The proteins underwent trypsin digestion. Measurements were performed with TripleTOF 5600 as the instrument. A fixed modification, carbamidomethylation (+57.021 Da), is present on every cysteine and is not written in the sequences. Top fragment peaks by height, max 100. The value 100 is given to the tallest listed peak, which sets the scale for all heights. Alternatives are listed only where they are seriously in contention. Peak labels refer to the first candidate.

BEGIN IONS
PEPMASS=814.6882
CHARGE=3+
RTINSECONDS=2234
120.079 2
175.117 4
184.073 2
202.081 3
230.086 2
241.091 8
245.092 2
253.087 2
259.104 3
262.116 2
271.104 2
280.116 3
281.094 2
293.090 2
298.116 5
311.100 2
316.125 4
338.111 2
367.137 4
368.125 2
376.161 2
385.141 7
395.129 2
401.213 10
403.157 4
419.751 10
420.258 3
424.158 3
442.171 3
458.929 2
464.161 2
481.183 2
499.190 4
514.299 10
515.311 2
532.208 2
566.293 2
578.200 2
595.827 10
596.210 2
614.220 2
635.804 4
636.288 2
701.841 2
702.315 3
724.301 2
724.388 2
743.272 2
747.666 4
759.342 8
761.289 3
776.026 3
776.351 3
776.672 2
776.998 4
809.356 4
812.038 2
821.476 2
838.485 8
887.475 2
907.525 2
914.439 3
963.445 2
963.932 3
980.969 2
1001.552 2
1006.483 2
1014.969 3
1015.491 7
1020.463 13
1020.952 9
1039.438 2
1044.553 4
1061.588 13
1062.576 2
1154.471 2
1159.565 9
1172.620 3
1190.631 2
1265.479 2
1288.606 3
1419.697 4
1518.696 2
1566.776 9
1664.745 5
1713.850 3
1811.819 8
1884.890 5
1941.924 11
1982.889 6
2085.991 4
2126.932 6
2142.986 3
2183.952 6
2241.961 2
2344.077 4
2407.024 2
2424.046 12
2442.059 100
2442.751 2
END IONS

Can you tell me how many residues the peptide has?
Length: 24 residues.

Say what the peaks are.
175.12 (y1 +R), 401.21 (y3 +PE), 514.30 (y4 +L), 838.49 (y7 +PAR), 419.75 (y7^2+), 1159.57 (y10 +PGS[+79.9663]), 1288.61 (y11 +E), 702.32 (y12^2+ +D), 759.34 (y13^2+ +N), 1664.75 (y14 +F), 1811.82 (y15 +F), 963.45 (y16^2+ +N), 1982.89 (y17 +G), 1020.46 (y18^2+ +G), 2126.93 (y19 +S), 2183.95 (y20 +G), 747.67 (y21^3+ +G), 776.67 (y22^3+ +S), 202.08 (b3 +GGS), 259.10 (b4 +G), 316.13 (b5 +G), 403.16 (b6 +S), 1039.44 (b12), 1154.47 (b13 +D), 821.48 (y7-NH3), 907.53 (y8-H3PO4), 1061.59 (y10-H3PO4), 1190.63 (y11-H3PO4), 595.83 (y11-H3PO4^2+), 635.80 (y11-H2O^2+), 636.29 (y11-NH3^2+), 1419.70 (y13-H3PO4), 1566.78 (y14-H3PO4), 1713.85 (y15-H3PO4), 914.44 (y16-H3PO4^2+), 1884.89 (y17-H3PO4), 1941.92 (y18-H3PO4), 1014.97 (y19-H3PO4^2+), 2085.99 (y20-H3PO4), 2142.99 (y21-H3PO4), 184.07 (b3-H2O), 241.09 (b4-H2O), 298.12 (b5-H2O), 385.14 (b6-H2O), 442.17 (b7-H2O), 499.19 (b8-H2O), 614.22 (b9-NH3), 761.29 (b10-NH3), 1265.48 (b14-H2O), 1020.95 (b22-H3PO4^2+), 2442.06 (precursor), 376.16 (internal GGNF), 120.08 (imm F)

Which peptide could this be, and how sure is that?
GGSGGSGGNFFNDEPGS[+79.9663]PARLPER, very high, 99%